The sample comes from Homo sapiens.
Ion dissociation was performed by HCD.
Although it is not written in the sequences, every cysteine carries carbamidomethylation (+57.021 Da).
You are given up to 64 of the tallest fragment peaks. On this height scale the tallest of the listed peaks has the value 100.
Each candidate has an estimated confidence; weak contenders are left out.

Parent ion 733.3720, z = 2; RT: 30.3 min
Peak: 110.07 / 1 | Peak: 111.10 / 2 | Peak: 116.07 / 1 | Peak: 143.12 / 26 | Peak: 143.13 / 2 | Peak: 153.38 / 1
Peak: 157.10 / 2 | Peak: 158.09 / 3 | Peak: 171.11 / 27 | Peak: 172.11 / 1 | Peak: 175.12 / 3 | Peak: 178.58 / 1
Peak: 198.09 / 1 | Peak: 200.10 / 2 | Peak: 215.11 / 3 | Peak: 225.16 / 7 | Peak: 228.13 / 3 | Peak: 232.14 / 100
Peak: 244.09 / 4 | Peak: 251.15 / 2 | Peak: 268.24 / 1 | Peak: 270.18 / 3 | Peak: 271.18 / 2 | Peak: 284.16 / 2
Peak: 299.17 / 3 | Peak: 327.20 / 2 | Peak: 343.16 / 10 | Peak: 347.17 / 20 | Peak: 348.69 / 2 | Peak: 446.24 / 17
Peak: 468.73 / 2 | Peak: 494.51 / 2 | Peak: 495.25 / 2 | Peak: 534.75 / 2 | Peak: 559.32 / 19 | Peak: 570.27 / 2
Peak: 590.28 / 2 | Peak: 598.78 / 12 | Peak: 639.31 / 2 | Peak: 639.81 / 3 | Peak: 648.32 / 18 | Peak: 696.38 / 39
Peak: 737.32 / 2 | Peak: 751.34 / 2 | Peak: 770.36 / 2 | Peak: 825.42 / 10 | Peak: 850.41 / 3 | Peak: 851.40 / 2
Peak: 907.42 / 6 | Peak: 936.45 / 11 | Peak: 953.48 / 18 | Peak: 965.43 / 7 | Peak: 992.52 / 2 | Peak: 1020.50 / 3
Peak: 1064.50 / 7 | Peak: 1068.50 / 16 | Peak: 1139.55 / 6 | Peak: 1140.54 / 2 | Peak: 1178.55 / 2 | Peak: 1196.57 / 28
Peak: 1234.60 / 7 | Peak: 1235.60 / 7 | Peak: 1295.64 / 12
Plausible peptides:
1. AVVGADQEHLVN(deam)GR, probability 99%
Modified residues: deamidation on N12 | Elemental formula: C61H100N20O22 | Mass error: -1.8 ppm | Intensity explained: 89% | Bond coverage: 12 of 13 | From protein: Septin-12 (SEPTIN12, Q8IYM1) | Measured neutral mass: 1464.729 Da | Residues whose order the peaks leave open: A1-V2
Peak labels: 110.07 = immonium H, 143.12 = a(2), 157.10 = VG internal, 158.09 = y(1)-NH3, 171.11 = b(2), 175.12 = y(1), 215.11 = y(2)-NH3, 228.13 = VGA internal, 232.14 = y(2), 244.09 = DQ internal, 251.15 = HL internal, 270.18 = b(3), 327.20 = b(4), 343.16 = VGAD internal, 347.17 = y(3), 446.24 = y(4), 468.73 = y(8)-NH3^2+, 495.25 = b(6)-H2O, 534.75 = y(9)^2+, 559.32 = y(5), 570.27 = y(10)^2+, 598.78 = y(11)^2+, 639.31 = y(12)-H2O^2+, 639.81 = y(12)-NH3^2+, 648.32 = y(12)^2+, 696.38 = y(6), 770.36 = b(8), 825.42 = y(7), 907.42 = b(9), 936.45 = y(8)-NH3, 953.48 = y(8), 992.52 = a(10), 1020.50 = b(10), 1068.50 = y(9), 1139.55 = y(10), 1178.55 = y(11)-H2O, 1196.57 = y(11), 1234.60 = b(12), 1235.60 = b(12) isotope, 1295.64 = y(12)